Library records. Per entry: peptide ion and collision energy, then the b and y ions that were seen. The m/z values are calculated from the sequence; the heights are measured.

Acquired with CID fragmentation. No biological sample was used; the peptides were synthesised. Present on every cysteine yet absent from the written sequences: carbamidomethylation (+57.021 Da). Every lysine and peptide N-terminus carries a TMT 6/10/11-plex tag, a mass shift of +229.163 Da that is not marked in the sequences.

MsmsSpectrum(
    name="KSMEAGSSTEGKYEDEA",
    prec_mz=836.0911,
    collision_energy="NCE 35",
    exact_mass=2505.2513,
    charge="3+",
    peak_mz=[337.7337, 403.2539, 467.7752, 503.2938, 531.8045, 575.3206, 587.4281, 618.8365, 626.2304, 669.3604, 733.8817, 751.3464, 762.3925, 805.5006, 934.5432, 941.0214, 983.4883, 1005.5803, 1022.5530, 1040.5098, 1062.6018, 1087.0743, 1144.5878, 1149.6338, 1169.5524, 1236.6659, 1270.6001, 1357.6321, 1501.6855, 1572.7227],
    rel_int=[48, 143, 572, 333, 238, 333, 95, 381, 48, 191, 1000, 191, 143, 95, 191, 429, 95, 143, 191, 667, 143, 143, 143, 95, 238, 48, 143, 143, 95, 95],
    ion=["b(2)++", "b(3)++", "b(4)++", "b(5)++", "b(6)++", "b(7)++", "b(1)", "b(8)++", "y(5)", "b(9)++", "b(10)++", "y(12)++", "b(11)++", "b(3)", "b(4)", "b(12)++", "y(6)", "b(5)", "b(13)++", "y(7)", "b(6)", "b(14)++", "b(15)++", "b(7)", "y(8)", "b(8)", "y(9)", "y(10)", "y(12)", "y(13)"]
)

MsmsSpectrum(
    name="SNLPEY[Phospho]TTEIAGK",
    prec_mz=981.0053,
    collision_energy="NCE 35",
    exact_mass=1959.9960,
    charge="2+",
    peak_mz=[317.2022, 376.2757, 431.2452, 433.2972, 474.7818, 504.3343, 544.3292, 596.2966, 617.4184, 641.3820, 660.8179, 709.3443, 746.4610, 765.8864, 770.4246, 822.9078, 847.5087, 948.5563, 1013.4542, 1114.5020, 1191.5859, 1215.5496, 1320.6285, 1344.5922, 1417.6814, 1457.6763, 1528.7134, 1530.7654, 1585.7349, 1644.8083],
    rel_int=[60, 160, 320, 210, 20, 300, 610, 10, 270, 20, 20, 70, 100, 20, 120, 30, 130, 860, 70, 50, 160, 30, 80, 140, 1000, 170, 150, 170, 70, 50],
    ion=["b(1)", "y(1)", "b(2)", "y(2)", "y(7)++", "y(3)", "b(3)", "y(8)++", "y(4)", "b(4)", "y(9)++", "y(10)++", "y(5)", "y(11)++", "b(5)", "y(12)++", "y(6)", "y(7)", "b(6)", "b(7)", "y(8)", "b(8)", "y(9)", "b(9)", "y(10)", "b(10)", "b(11)", "y(11)", "b(12)", "y(12)"]
)

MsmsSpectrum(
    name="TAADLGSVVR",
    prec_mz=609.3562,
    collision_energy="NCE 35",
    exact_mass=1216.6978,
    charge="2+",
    peak_mz=[175.1190, 331.2179, 373.2558, 402.2550, 473.2921, 517.3093, 588.3190, 630.3933, 701.4031, 745.4203, 758.4246, 816.4574, 845.4566, 887.4945, 944.5250, 1043.5934],
    rel_int=[20, 60, 10, 50, 50, 30, 1000, 980, 40, 40, 30, 60, 70, 90, 60, 120],
    ion=["y(1)", "b(1)", "y(3)", "b(2)", "b(3)", "y(5)", "b(4)", "y(6)", "b(5)", "y(7)", "b(6)", "y(8)", "b(7)", "y(9)", "b(8)", "b(9)"]
)

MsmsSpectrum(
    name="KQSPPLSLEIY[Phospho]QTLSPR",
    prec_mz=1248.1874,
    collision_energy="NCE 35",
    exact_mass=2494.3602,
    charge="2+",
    peak_mz=[359.2037, 472.2878, 573.3355, 587.4281, 650.3209, 655.4158, 693.8369, 701.3940, 715.4867, 719.9371, 750.3789, 776.4792, 798.9053, 802.5187, 847.4316, 890.9477, 897.9940, 899.5715, 944.4237, 954.9770, 962.0233, 996.6243, 1012.5471, 1057.5078, 1069.0891, 1109.7083, 1112.6052, 1161.1316, 1186.5504, 1196.7404, 1299.6344, 1309.8243, 1386.6665, 1438.8669, 1499.7505, 1551.9510, 1596.8033, 1693.8561, 1780.8881, 1794.9807, 1908.9467, 1923.0393],
    rel_int=[70, 60, 110, 540, 30, 40, 20, 180, 600, 30, 20, 60, 20, 1000, 10, 110, 130, 220, 250, 120, 100, 50, 30, 340, 90, 370, 180, 230, 450, 300, 120, 210, 400, 240, 240, 190, 480, 960, 230, 50, 50, 50],
    ion=["y(3)", "y(4)", "y(5)", "b(1)", "y(10)++", "b(8)++", "y(11)++", "y(6)", "b(2)", "b(9)++", "y(12)++", "b(10)++", "y(13)++", "b(3)", "y(14)++", "y(15)++", "b(11)++", "b(4)", "y(7)", "y(16)++", "b(12)++", "b(5)", "b(13)++", "y(8)", "b(14)++", "b(6)", "b(15)++", "b(16)++", "y(9)", "b(7)", "y(10)", "b(8)", "y(11)", "b(9)", "y(12)", "b(10)", "y(13)", "y(14)", "y(15)", "b(11)", "y(16)", "b(12)"]
)

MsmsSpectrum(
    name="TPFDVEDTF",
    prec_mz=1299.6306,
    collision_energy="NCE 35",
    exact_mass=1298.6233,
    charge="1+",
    peak_mz=[575.3391, 690.3660, 789.4344, 918.4770, 969.4200, 1033.5039, 1134.5516],
    rel_int=[40, 610, 160, 230, 210, 1000, 340],
    ion=["b(3)", "b(4)", "b(5)", "b(6)", "y(8)", "b(7)", "b(8)"]
)

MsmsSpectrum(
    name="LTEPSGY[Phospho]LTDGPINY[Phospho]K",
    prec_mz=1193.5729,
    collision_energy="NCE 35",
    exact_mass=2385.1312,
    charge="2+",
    peak_mz=[343.2543, 376.2757, 444.3019, 573.3445, 619.3054, 733.3483, 757.4293, 814.4508, 815.3619, 846.4324, 943.4852, 1000.5066, 1022.4494, 1057.4805, 1115.5336, 1170.5646, 1216.5812, 1271.6122, 1329.6653, 1386.6392, 1443.6606, 1572.6949, 1629.7164, 1653.7975, 1716.7484, 1767.8403, 1813.8013],
    rel_int=[10, 60, 30, 240, 50, 90, 40, 40, 20, 50, 50, 1000, 20, 50, 80, 60, 40, 30, 50, 660, 30, 10, 20, 30, 50, 10, 100],
    ion=["b(1)", "y(1)", "b(2)", "b(3)", "y(2)", "y(3)", "b(5)", "b(6)", "y(11)++", "y(4)", "y(5)", "y(6)", "y(15)++", "b(7)", "y(7)", "b(8)", "y(8)", "b(9)", "y(9)", "b(10)", "b(11)", "y(10)", "y(11)", "b(13)", "y(12)", "b(14)", "y(13)"]
)

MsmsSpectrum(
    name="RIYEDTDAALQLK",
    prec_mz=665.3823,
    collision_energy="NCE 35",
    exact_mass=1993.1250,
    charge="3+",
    peak_mz=[309.2128, 331.7130, 365.7549, 376.2757, 386.2713, 396.2343, 453.7478, 489.3598, 504.2716, 561.7851, 597.3036, 602.3428, 617.4184, 632.8222, 689.3642, 730.5024, 753.3935, 801.5396, 809.9355, 872.5767, 906.4882, 987.6036, 1088.6512, 1122.5629, 1193.6000, 1264.6371, 1377.7212],
    rel_int=[20, 10, 10, 460, 10, 40, 550, 580, 40, 670, 240, 20, 490, 1000, 360, 190, 530, 80, 410, 200, 20, 10, 90, 30, 30, 100, 50],
    ion=["y(3)++", "b(3)++", "y(4)++", "y(1)", "b(1)", "b(4)++", "b(5)++", "y(2)", "b(6)++", "b(7)++", "b(8)++", "y(9)++", "y(3)", "b(9)++", "b(10)++", "y(4)", "b(11)++", "y(5)", "b(12)++", "y(6)", "b(5)", "y(7)", "y(8)", "b(7)", "b(8)", "b(9)", "b(10)"]
)